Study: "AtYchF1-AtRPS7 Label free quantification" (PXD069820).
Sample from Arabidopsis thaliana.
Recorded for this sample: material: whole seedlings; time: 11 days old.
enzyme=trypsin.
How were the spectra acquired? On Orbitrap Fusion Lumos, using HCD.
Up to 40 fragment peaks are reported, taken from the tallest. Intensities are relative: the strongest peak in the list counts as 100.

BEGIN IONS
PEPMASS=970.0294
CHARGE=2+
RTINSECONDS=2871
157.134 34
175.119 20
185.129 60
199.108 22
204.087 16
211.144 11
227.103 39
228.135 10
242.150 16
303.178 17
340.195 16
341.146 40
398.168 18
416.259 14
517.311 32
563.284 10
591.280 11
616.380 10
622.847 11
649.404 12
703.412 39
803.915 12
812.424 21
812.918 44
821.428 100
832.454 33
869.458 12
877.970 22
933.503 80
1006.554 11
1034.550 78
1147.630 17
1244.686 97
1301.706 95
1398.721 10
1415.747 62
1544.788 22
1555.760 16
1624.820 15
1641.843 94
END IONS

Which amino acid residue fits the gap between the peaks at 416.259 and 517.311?
Observed difference: 101.052. Matching residue: threonine (T). Residue mass: 101.048.

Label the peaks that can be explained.
821.428 y15²⁺
1244.686 y11
1301.706 y12
1641.843 y15
933.503 y8
1034.550 y9
1415.747 y13
185.129 b2
812.918 y15-NH3²⁺
341.146 internal-PEN
703.412 y6
227.103 internal-PE
157.134 a2
832.454 y7
517.311 y4
199.108 internal-PE-CO
1544.788 y14
877.970 y16²⁺
812.424 y15-H2O²⁺
175.119 y1
398.168 internal-PENG
303.178 y2
1147.630 y10
242.150 internal-IQ
1624.820 y15-NH3
416.259 y3
869.458 y16-NH3²⁺
1006.554 b10
622.847 y11²⁺
211.144 internal-LP
1398.721 y13-NH3
616.380 y5

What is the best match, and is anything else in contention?
AILPENGPLTTESVTIQR
Reliability: 0.99

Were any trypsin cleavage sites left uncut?
None.

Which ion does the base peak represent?
The peak at m/z 821.428 comes from y15²⁺, that is, the last 15 residues (PENGPLTTESVTIQR), charge 2+.

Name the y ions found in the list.
y1, y2, y3, y4, y5, y6, y7, y8, y9, y10, y11, y12, y13, y14, y15 and y16.

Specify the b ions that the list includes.
b2 and b10.